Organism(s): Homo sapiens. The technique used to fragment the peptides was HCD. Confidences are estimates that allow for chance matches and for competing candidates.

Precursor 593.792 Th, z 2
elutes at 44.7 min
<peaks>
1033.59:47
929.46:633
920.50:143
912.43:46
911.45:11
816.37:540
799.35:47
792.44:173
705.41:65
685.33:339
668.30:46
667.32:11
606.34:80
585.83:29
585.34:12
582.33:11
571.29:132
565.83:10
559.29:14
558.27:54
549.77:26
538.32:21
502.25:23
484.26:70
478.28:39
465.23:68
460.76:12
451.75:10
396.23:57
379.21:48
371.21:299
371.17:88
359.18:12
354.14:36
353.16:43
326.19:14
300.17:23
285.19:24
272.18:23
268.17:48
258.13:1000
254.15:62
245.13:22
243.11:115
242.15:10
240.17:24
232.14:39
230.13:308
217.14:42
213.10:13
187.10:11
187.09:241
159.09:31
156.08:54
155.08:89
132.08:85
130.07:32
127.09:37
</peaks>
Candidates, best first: {"AWLMNSIQSH": "99%"}
PTMs: none; Calculated mass: 1185.5601 Da; Intensity explained: 74%; Protein match: Nuclear RNA export factor 2 (NXF2, Q9GZY0); Position in protein: 138-147; Neutral mass: 1185.569 Da; Stretches of unproven order: none
Identified fragments: 156.08 = y1, 159.09 = immonium W, 217.14 = internal-LM-CO, 230.13 = a2, 242.15 = internal-IQ, 243.11 = y2, 245.13 = internal-LM, 258.13 = b2, 272.18 = internal-WL-CO, 300.17 = internal-WL, 353.16 = y3-H2O, 354.14 = y3-NH3, 359.18 = internal-LMN, 371.17 = y3, 371.21 = b3, 465.23 = y8++, 484.26 = y4, 502.25 = b4, 549.77 = y9-NH3++, 558.27 = y9++, 571.29 = y5, 667.32 = y6-H2O, 668.30 = y6-NH3, 685.33 = y6, 799.35 = y7-NH3, 816.37 = y7, 911.45 = y8-H2O, 912.43 = y8-NH3, 929.46 = y8